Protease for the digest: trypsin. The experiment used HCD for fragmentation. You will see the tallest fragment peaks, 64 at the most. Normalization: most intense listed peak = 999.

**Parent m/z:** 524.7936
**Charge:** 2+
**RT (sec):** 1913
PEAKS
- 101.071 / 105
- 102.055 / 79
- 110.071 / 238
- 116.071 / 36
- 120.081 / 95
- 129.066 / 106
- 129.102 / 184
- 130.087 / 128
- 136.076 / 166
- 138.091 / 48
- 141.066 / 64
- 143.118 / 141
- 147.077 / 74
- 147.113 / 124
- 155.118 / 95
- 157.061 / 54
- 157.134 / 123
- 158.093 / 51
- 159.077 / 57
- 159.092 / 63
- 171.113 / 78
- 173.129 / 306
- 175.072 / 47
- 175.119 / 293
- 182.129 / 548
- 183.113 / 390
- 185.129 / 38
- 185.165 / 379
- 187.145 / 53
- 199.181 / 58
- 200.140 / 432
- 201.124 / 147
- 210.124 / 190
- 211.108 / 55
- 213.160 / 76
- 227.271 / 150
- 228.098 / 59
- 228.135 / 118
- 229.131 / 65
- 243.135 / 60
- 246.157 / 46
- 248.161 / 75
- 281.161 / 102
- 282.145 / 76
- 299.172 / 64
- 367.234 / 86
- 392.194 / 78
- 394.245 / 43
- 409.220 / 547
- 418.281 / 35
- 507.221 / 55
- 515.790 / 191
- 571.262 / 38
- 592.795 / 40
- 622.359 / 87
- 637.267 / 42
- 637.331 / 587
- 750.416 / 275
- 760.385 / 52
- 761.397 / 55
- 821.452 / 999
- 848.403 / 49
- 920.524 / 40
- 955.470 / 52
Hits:
1. QVALIDYAR | secure
Elemental formula: C47H77N13O14; Theoretical neutral mass: 1047.5713 Da; Mass error: +1.3 ppm; Explained intensity: 54%; Cleavages seen: 7 of 8; Measured neutral mass: 1047.573 Da; Termini: one end was not made by the enzyme
Assigned peaks: 101.071 = a1, 136.076 = immonium Y, 143.118 = internal VA-CO, 157.134 = internal AL-CO, 158.093 = y1-NH3, 171.113 = internal VA, 175.119 = y1, 185.129 = internal AL, 200.140 = a2, 210.124 = b2-H2O, 211.108 = b2-NH3, 228.135 = b2, 229.131 = y2-NH3, 246.157 = y2, 281.161 = b3-H2O, 282.145 = b3-NH3, 299.172 = b3, 392.194 = y3-NH3, 394.245 = b4-H2O, 409.220 = y3, 507.221 = y4-NH3, 515.790 = p-H2O²⁺, 622.359 = b6-H2O, 637.331 = y5, 750.416 = y6, 821.452 = y7, 920.524 = y8